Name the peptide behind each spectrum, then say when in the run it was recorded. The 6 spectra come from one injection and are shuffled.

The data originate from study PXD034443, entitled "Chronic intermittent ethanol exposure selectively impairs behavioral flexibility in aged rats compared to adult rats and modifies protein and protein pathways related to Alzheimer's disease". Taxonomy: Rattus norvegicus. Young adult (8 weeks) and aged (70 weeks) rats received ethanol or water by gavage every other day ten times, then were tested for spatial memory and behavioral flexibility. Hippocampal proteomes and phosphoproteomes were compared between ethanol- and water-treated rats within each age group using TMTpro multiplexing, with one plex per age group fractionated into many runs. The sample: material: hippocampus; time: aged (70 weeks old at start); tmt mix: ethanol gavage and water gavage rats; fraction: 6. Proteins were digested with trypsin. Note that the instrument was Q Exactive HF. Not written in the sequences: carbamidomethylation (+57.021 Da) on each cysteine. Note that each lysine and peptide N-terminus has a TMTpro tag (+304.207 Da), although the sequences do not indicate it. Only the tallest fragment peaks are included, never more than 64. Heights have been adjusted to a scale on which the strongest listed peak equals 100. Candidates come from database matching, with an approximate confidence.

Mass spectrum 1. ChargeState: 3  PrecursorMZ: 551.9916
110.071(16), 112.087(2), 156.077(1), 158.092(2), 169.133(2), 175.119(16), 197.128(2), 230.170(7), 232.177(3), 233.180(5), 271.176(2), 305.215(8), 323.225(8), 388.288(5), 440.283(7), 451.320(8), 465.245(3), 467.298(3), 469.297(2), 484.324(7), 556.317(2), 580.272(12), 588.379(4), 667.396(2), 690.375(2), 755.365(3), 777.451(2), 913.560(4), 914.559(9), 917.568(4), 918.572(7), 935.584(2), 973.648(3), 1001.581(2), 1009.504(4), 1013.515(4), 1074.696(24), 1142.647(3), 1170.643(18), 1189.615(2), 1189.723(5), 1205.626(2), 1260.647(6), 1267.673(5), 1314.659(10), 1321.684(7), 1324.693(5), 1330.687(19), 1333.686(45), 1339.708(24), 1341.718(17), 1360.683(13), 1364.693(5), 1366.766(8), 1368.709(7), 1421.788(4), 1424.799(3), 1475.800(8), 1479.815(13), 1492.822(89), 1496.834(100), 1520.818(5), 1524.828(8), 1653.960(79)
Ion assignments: 175.119: y1 +R, 484.324: y4 +PVL, 973.648: y6 +GK, 1074.696: y7 +T, 1189.723: y8 +D, 465.245: b1 +C, 580.272: b2 +D, 1170.643: b5 +TGK, 1366.766: b7 +PV, 158.092: y1-NH3, 271.176: y2-NH3, 467.298: y4-NH3, 1142.647: a5, 1653.960: precursor, 112.087: immonium R-NH3, 305.215: cleaved tag
Best match: CDTGKPVLR
Confidence: 99%
tR = 35.4 min

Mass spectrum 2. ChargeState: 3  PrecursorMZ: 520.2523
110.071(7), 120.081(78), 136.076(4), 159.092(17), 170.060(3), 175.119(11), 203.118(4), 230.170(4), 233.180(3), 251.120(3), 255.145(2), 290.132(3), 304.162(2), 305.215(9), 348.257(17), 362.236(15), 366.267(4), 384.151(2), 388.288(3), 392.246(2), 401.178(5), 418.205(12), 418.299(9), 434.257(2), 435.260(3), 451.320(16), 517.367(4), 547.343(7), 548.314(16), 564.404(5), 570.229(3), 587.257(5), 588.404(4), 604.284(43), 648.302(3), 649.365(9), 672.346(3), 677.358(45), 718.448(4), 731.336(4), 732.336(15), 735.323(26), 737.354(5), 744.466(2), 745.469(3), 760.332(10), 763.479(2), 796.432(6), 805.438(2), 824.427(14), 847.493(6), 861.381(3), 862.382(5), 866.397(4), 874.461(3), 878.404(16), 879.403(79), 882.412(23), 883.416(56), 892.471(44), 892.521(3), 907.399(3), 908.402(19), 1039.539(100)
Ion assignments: 175.119: y1 +R, 304.162: y2 +E, 418.205: y3 +N, 604.284: y4 +W, 735.323: y5 +M, 362.236: b1 +G, 548.314: b2 +W, 677.358: b3 +E, 824.427: b4 +F, 401.178: y3-NH3, 587.257: y4-NH3, 649.365: a3, 796.432: a4, 120.081: immonium F, 159.092: immonium W, 305.215: cleaved tag
Best match: GWEFMWNER
Confidence: 99%
tR = 81.0 min

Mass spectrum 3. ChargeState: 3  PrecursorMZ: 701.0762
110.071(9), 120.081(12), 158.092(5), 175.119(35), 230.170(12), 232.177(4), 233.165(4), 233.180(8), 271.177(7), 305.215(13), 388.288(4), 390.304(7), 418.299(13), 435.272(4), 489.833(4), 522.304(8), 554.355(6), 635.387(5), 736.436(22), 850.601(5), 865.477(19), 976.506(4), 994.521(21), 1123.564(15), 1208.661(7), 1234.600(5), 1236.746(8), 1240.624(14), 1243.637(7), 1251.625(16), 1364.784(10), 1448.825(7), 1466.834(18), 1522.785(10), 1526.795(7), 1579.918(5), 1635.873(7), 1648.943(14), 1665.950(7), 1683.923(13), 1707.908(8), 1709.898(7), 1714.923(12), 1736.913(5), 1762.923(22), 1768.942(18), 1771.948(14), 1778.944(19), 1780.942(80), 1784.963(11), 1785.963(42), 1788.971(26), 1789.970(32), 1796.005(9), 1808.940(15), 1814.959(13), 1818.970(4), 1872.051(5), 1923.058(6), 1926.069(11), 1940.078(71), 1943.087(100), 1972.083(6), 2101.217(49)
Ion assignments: 175.119: y1 +R, 435.272: y3 +FI, 522.304: y4 +S, 635.387: y5 +L, 736.436: y6 +T, 865.477: y7 +E, 994.521: y8 +E, 1123.564: y9 +E, 1251.625: y10 +Q, 1683.923: y11 +K, 418.299: b1 +L, 850.601: b2 +K, 489.833: b3++ +Q, 554.355: b4++ +E, 1236.746: b5 +E, 1466.834: b7 +ET, 1579.918: b8 +L, 158.092: y1-NH3, 271.177: y2-NH3, 976.506: y8-H2O, 1234.600: y10-NH3, 1448.825: b7-H2O, 1648.943: b9-H2O, 1796.005: b10-H2O, 390.304: a1, 2101.217: precursor, 120.081: immonium F, 305.215: cleaved tag
Best match: LKQEEETLSFIR
Confidence: 99%
tR = 67.4 min

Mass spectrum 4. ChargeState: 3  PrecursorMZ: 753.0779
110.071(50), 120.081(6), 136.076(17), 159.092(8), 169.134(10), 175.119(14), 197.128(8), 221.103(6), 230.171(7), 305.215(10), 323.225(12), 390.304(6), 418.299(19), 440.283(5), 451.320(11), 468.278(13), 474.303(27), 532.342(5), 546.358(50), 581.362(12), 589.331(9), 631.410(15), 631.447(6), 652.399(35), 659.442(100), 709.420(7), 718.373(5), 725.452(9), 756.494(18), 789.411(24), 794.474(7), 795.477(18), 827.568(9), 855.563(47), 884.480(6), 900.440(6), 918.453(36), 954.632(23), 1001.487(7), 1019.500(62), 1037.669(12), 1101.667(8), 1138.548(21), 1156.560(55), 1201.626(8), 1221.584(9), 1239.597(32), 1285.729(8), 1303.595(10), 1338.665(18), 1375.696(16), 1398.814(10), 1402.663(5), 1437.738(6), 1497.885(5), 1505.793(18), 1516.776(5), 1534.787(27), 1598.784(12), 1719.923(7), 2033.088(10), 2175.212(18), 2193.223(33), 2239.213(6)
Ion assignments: 175.119: y1 +R, 474.303: y4 +VSL, 589.331: y5 +D, 718.373: y6 +E, 789.411: y7 +A, 918.453: y8 +E, 1019.500: y9 +T, 1156.560: y10 +H, 1303.595: y11 +M[+15.9949], 1402.663: y12 +V, 1598.784: y14 +PV, 418.299: b1 +I, 546.358: b2 +Q, 659.442: b3 +L, 756.494: b4 +P, 855.563: b5 +V, 954.632: b6 +V, 1101.667: b7 +M[+15.9949], 900.440: y8-H2O, 1001.487: y9-H2O, 1138.548: y10-H2O, 1239.597: y11-CH4SO, 1338.665: y12-CH4SO, 1437.738: y13-CH4SO, 1534.787: y14-CH4SO, 1037.669: b7-CH4SO, 1719.923: b13-CH4SO, 390.304: a1, 631.447: a3, 827.568: a5, 169.134: internal PV-CO, 197.128: internal PV, 110.071: immonium H, 305.215: cleaved tag
Best match: IQLPVVM[+15.9949]HTEAEDVSLR
Confidence: 99%
tR = 68.7 min

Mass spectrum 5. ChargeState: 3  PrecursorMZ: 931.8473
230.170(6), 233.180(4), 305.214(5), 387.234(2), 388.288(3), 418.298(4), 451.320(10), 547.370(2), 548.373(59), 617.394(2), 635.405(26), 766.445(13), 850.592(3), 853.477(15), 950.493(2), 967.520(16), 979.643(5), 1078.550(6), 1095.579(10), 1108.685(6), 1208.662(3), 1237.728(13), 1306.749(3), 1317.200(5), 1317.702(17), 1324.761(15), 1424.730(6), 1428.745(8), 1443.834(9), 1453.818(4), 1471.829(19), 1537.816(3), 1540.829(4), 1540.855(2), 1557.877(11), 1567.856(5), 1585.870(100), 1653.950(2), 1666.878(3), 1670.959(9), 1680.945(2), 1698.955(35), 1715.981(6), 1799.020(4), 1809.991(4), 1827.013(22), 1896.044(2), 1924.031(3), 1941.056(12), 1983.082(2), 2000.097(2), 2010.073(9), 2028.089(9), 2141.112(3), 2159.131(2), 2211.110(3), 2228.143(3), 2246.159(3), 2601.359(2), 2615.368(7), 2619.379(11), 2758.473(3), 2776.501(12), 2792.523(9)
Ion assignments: 451.320: y1 +K, 548.373: y2 +P, 635.405: y3 +S, 766.445: y4 +M, 853.477: y5 +S, 967.520: y6 +N, 1095.579: y7 +Q, 1208.662: y8 +I, 418.298: b1 +L, 979.643: b3 +KE, 1108.685: b4 +E, 1237.728: b5 +E, 1324.761: b6 +S, 1471.829: b7 +F, 1585.870: b8 +N, 1698.955: b9 +I, 1827.013: b10 +Q, 1941.056: b11 +N, 2028.089: b12 +S, 2159.131: b13 +M, 2246.159: b14 +S, 617.394: y3-H2O, 950.493: y6-NH3, 1078.550: y7-NH3, 1306.749: b6-H2O, 1453.818: b7-H2O, 1567.856: b8-H2O, 1680.945: b9-H2O, 1809.991: b10-NH3, 1924.031: b11-NH3, 2010.073: b12-H2O, 2141.112: b13-H2O, 2228.143: b14-H2O, 1443.834: a7, 1557.877: a8, 1670.959: a9, 1799.020: a10, 2000.097: a12, 305.214: cleaved tag
Best match: LKEEESFNIQNSMSPK
Confidence: 99%
tR = 63.8 min

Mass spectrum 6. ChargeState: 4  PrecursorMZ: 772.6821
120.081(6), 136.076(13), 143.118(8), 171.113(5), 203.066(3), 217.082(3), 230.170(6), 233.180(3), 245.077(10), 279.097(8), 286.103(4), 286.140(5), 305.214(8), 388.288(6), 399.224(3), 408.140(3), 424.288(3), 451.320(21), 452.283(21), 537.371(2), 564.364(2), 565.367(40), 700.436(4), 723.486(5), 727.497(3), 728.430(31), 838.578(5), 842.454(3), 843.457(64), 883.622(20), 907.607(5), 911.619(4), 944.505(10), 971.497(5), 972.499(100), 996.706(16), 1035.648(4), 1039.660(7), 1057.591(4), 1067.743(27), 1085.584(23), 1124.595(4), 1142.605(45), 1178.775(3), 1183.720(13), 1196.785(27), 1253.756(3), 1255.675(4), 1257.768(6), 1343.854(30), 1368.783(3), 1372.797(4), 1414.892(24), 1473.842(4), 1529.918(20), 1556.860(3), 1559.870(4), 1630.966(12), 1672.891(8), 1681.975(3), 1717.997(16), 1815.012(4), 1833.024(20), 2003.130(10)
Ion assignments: 451.320: y1 +K, 883.622: y2 +K, 996.706: y3 +L, 1067.743: y4 +A, 1196.785: y5 +E, 1343.854: y6 +F, 1414.892: y7 +A, 1529.918: y8 +D, 1630.966: y9 +T, 1717.997: y10 +S, 1833.024: y11 +D, 2003.130: y13 +GL, 452.283: b1 +F, 565.367: b2 +L, 728.430: b3 +Y, 843.457: b4 +D, 972.499: b5 +E, 1085.584: b6 +L, 1142.605: b7 +G, 1178.775: y5-H2O, 1815.012: y11-H2O, 1124.595: b7-H2O, 424.288: a1, 537.371: a2, 700.436: a3, 944.505: a5, 1057.591: a6, 143.118: internal LG-CO, 171.113: internal LG, 203.066: internal DS, 217.082: internal TD, 245.077: internal DE, 279.097: internal YD, 286.140: internal GLD, 399.224: internal LGLD, 408.140: internal YDE, 120.081: immonium F, 136.076: immonium Y, 305.214: cleaved tag
Best match: FLYDELGLDSTDAFEALKK
Confidence: 99%
tR = 96.0 min